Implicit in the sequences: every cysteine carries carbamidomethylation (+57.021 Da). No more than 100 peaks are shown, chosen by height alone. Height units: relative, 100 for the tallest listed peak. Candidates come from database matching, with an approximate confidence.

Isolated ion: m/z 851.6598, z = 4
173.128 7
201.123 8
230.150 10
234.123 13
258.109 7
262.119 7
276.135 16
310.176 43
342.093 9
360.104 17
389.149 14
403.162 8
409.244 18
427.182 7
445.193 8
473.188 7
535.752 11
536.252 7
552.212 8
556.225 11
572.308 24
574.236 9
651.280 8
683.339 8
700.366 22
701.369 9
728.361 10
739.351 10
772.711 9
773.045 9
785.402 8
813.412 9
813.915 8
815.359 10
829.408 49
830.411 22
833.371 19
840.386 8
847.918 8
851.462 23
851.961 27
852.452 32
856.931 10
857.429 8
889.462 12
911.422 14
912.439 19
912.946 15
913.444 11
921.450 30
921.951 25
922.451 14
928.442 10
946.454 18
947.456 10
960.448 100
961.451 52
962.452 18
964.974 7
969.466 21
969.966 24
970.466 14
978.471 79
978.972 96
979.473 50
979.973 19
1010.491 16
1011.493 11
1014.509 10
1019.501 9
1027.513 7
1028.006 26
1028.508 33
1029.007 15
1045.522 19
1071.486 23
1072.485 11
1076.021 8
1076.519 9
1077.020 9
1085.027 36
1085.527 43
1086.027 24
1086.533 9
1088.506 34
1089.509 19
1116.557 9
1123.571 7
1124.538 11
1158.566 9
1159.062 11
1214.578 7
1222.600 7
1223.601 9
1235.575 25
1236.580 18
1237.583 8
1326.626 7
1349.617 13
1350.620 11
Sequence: EDDITKMLVATTHLGSENVNFQMEQYVYK
Estimated confidence: very strong, 99%
Mods: none | Molecular formula: C149H231N37O50S2 | Calculated monoisotopic mass: 3402.6112 Da | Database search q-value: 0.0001
Peak labels: 230.15 (internal-TK), 234.12 (internal-NF-CO), 258.11 (internal-EQ), 262.12 (internal-NF), 276.14 (internal-FQ), 310.18 (y2), 342.09 (b3-H2O), 360.10 (b3), 389.15 (internal-QME), 409.24 (y3), 445.19 (a4), 473.19 (b4), 535.75 (y8-H2O++), 536.25 (y8-H2O++ iso1), 552.21 (internal-MEQY), 556.23 (b5-H2O), 572.31 (y4), 574.24 (b5), 683.34 (y5-NH3), 700.37 (y5), 701.37 (y5 iso1), 728.36 (b13++), 772.71 (b21+++), 773.05 (b21+++ iso1), 813.41 (b15++), 813.92 (b15++ iso1), 815.36 (b7-H2O), 829.41 (y6), 830.41 (y6 iso1), 833.37 (b7), 847.92 (b16-H2O++), 856.93 (b16++), 857.43 (b16++ iso1), 912.44 (b17-H2O++), 912.95 (b17-H2O++ iso1), 913.44 (b17-H2O++ iso2), 921.45 (b17++), 921.95 (b17++ iso1), 922.45 (b17++ iso2), 928.44 (b8-H2O), 946.45 (b8), 947.46 (b8 iso1), 960.45 (y7), 961.45 (y7 iso1), 962.45 (y7 iso2), 969.47 (b18-H2O++), 969.97 (b18-H2O++ iso1), 970.47 (b18-H2O++ iso2), 978.47 (b18++), 978.97 (b18++ iso1), 979.47 (b18++ iso2), 979.97 (b18++ iso3), 1019.50 (b19-NH3++), 1027.51 (b9-H2O), 1028.01 (b19++), 1028.51 (b19++ iso1), 1029.01 (b19++ iso2), 1045.52 (b9), 1071.49 (y8-NH3), 1072.49 (y8-NH3 iso1), 1076.02 (b20-H2O++), 1076.52 (b20-H2O++ iso1), 1077.02 (b20-H2O++ iso2), 1085.03 (b20++), 1085.53 (b20++ iso1), 1086.03 (b20++ iso2), 1086.53 (b20++ iso3), 1088.51 (y8), 1089.51 (y8 iso1), 1116.56 (b10), 1158.57 (b21++), 1159.06 (b21++ iso1), 1222.60 (b22++), 1235.58 (y9), 1236.58 (y9 iso1), 1237.58 (y9 iso2), 1349.62 (y10), 1350.62 (y10 iso1)

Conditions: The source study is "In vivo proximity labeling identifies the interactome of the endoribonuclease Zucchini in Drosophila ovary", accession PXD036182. Species: Drosophila melanogaster. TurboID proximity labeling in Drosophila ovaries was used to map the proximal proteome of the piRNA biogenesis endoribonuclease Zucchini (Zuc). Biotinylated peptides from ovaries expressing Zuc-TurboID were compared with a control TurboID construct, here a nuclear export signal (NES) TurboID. Sample details: material: ovary; genotype: transgenic Zucchini-TurboID; treatment: bait: Zucchini-TurboID; extract: streptavidin-enriched biotinylated peptides. Protease for the digest: trypsin. Setup: Orbitrap Eclipse, HCD.